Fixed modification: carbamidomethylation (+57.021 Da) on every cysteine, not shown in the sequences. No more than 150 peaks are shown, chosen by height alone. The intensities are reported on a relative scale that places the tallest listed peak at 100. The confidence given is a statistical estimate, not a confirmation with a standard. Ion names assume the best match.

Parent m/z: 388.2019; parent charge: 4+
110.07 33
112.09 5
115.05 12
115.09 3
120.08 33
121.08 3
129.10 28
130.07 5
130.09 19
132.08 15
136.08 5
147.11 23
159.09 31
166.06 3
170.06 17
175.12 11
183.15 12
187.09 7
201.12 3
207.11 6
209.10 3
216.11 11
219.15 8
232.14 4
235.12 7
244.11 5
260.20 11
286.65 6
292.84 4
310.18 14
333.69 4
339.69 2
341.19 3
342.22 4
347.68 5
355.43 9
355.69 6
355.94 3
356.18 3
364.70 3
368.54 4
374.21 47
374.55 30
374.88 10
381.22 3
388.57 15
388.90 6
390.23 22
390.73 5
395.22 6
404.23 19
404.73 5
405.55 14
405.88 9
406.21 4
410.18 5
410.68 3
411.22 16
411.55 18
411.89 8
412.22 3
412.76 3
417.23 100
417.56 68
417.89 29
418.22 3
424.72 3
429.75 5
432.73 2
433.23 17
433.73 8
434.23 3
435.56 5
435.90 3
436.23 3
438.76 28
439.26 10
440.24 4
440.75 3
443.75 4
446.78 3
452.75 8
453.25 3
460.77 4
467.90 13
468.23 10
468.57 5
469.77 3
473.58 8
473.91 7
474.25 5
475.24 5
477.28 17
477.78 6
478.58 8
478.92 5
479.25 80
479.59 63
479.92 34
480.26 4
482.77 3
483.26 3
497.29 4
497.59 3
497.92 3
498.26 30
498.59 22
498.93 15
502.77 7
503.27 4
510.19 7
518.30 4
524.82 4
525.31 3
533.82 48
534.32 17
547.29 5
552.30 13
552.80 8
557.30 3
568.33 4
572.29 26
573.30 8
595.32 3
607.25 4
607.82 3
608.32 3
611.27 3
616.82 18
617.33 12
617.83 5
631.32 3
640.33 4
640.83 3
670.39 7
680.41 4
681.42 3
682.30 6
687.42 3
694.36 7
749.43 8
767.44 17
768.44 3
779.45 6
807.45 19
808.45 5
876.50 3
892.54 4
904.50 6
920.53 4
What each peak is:
y1+ +R	175.12
y2+ +G	232.14
y3+ +W	418.22
y4+ +G	475.24
y5+ +P	572.29
y5++	286.65
y6++ +R	364.70
y7++ +H	433.23
y8+++ +R	341.19
y9+++ +V	374.21
y10+++ +E	417.23
y11+++ +W	479.25
y12+++ +G	498.26
b2+ +GG	115.05
y7-NH3++	424.72
y8-NH3++	502.77
y9-NH3++	552.30
y10-NH3++	616.82
immonium H	110.07
immonium R-NH3	112.09
immonium W	159.09
y9+++ isotope	374.55
y9+++ 2nd isotope	374.88
y10+++ isotope	417.56
y10+++ 2nd isotope	417.89
y7++ isotope	433.73
y7++ 2nd isotope	434.23
y11+++ isotope	479.59
y11+++ 2nd isotope	479.92
y11+++ 3rd isotope	480.26
y12+++ isotope	498.59
y12+++ 2nd isotope	498.93
y8-NH3++ isotope	503.27
y9-NH3++ isotope	552.80
y5+ isotope	573.30
y10-NH3++ isotope	617.33
y10-NH3++ 2nd isotope	617.83
Candidate: GGWEVRHRPGWGR
Reliability: 0.99
Modified residues: none
Molecular formula: C69H100N26O16
Error: -1.7 ppm
Cleavages seen: 12 of 12
Measured neutral mass: 1548.778 Da
Order not shown by the fragments: none

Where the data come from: Sample conditions: run type: standard. The peptide ions were fragmented by HCD. These are synthetic peptides, not a digest.